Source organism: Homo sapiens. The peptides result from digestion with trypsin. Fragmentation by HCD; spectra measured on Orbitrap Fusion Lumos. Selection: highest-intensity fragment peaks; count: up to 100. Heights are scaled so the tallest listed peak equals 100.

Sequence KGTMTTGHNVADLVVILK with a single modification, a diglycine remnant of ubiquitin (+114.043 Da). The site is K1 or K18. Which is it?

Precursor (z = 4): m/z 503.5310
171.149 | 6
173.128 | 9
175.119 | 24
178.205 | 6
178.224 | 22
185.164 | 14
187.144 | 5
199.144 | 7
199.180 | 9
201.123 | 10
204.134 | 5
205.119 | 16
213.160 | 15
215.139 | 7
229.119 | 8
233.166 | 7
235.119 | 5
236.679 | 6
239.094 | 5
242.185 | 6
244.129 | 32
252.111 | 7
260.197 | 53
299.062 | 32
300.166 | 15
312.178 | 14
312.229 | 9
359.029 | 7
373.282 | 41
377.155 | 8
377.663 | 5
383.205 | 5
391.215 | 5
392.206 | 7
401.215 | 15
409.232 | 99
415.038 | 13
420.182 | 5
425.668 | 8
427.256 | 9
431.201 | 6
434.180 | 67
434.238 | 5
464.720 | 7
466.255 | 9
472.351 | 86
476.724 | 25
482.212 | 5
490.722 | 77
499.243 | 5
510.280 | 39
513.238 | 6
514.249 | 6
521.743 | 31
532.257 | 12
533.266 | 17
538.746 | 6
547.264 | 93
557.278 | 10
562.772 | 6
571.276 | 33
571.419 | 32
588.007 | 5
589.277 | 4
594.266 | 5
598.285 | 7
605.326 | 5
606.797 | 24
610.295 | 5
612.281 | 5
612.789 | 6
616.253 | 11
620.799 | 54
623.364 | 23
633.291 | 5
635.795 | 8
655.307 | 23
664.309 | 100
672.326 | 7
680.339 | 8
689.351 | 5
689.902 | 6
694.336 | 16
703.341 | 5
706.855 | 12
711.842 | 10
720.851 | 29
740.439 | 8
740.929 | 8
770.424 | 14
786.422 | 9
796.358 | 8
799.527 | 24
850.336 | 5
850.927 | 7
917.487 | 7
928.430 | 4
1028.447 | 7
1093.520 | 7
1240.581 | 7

The ion evidence from y2 at 260.197, y4 at 472.351 and b12++ at 664.309 matches a modified K1 and not a modification on K18. Answer: K1 (K[+114.0429]GTMTTGHNVADLVVILK).

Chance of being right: 0.99
Assigned peaks:
b12++	664.309
y4	472.351
y2	260.197
y3	373.282
b10++	571.276
y5	571.419
b9++	521.743
b13++	720.851
y7	799.527
b11++	606.797
b12-H2O++	655.307
b2	300.166
b3	401.215
b4	532.257
b13-H2O++	711.842
int LVV	312.229
int DLVV	427.256
y14++	740.439
b8++	464.720
b11-NH3++	598.285
y2-H2O	242.185
b4-H2O	514.249
y13++	689.902
y4++	236.679
b3-H2O	383.205
y3++	187.144
b8	928.430